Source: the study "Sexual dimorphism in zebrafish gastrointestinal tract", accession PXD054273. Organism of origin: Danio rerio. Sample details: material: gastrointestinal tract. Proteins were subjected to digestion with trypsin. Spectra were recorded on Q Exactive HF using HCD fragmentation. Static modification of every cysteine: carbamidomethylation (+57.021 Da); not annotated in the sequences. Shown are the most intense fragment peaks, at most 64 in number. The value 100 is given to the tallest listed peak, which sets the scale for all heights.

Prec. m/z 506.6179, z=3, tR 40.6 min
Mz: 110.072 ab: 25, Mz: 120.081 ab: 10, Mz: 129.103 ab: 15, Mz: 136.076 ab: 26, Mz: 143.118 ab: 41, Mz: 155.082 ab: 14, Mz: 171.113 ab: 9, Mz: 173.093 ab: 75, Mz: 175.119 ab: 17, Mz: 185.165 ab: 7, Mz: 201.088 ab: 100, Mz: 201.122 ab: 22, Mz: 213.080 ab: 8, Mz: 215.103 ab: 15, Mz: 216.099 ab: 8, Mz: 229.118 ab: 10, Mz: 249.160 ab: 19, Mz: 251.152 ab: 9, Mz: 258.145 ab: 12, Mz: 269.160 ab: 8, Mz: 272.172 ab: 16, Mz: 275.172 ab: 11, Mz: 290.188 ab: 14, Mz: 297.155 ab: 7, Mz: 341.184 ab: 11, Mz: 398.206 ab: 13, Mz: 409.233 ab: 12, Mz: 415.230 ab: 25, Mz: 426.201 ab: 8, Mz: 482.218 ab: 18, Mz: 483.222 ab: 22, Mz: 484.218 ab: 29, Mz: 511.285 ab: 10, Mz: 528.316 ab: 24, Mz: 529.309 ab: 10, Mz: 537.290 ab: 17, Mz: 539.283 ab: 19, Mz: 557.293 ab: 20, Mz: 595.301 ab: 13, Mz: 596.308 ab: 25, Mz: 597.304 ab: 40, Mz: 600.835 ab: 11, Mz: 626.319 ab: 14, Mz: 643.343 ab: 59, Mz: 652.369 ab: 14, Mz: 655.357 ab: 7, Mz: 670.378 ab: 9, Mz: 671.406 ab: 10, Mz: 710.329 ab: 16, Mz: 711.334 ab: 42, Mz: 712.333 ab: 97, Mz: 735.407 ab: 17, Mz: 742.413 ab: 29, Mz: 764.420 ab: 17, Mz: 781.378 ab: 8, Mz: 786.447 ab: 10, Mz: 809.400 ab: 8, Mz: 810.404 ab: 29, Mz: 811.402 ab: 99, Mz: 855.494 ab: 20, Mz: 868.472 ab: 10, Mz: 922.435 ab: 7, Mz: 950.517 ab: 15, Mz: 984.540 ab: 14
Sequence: VQQVSLPTLHPNGK
Reliability: about even
Annotated peaks:
- 110.07: imm H
- 129.10: y(1)-H2O+
- 398.21: y(4)-NH3+
- 415.23: y(4)+
- 600.84: b(11)++
- 735.41: b(7)-NH3+
Probable co-eluting peptide: AEVDIFCR/2 at m/z 505.24, with y(1)+ 175.12, b(2)+ 201.09, y(3)+ 482.22, y(4)+ 595.30, y(5)+ 710.33, y(6)+ 809.40